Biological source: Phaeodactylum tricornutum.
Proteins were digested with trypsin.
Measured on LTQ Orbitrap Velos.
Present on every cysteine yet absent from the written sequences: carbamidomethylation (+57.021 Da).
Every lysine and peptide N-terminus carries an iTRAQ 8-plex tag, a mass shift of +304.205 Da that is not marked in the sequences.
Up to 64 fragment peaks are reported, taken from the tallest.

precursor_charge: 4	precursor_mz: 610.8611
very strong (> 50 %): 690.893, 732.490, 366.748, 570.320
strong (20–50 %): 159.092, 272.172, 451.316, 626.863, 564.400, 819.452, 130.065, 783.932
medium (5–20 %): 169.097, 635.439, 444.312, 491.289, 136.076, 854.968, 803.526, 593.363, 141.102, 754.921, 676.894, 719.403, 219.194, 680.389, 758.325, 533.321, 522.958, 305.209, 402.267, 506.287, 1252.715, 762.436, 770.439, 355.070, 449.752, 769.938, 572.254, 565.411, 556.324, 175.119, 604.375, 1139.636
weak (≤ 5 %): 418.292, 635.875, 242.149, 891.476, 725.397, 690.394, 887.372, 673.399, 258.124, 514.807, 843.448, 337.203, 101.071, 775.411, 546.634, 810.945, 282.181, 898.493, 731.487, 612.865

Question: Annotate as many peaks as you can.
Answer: immonium Q 101.071, internal-AP-CO 141.102, immonium W 159.092, internal-AP 169.097, internal-LQ 242.149, internal-WA 258.124, internal-PAL 282.181, cleaved tag 305.209, y4++ 366.748, y5++ 402.267, b1 418.292, b5++ 449.752, y1 451.316, b6++ 506.287, b2 533.321, y2 564.400, b7++ 570.320, b8++ 626.863, y3 635.439, b9++ 690.893, y4 732.490, b10-NH3++ 775.411, b10++ 783.932, y5 803.526, b11-NH3++ 810.945, b11++ 819.452, b12++ 854.968, b5 898.493, b7 1139.636, b8 1252.715

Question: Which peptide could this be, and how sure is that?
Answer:
1) LDLHDLQIQWAAPALK (prob. 99%)

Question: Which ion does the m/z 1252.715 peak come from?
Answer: It is b8 at m/z 1252.715: the first 8 residues (LDLHDLQI), charge 1+.

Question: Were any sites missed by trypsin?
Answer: Zero.

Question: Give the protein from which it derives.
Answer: Uncharacterized protein (PHATRDRAFT_50228, B7GDD8), residues 479 to 494.

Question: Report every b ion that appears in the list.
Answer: b1, b2, b5, b6, b7, b8, b9, b10, b11 and b12.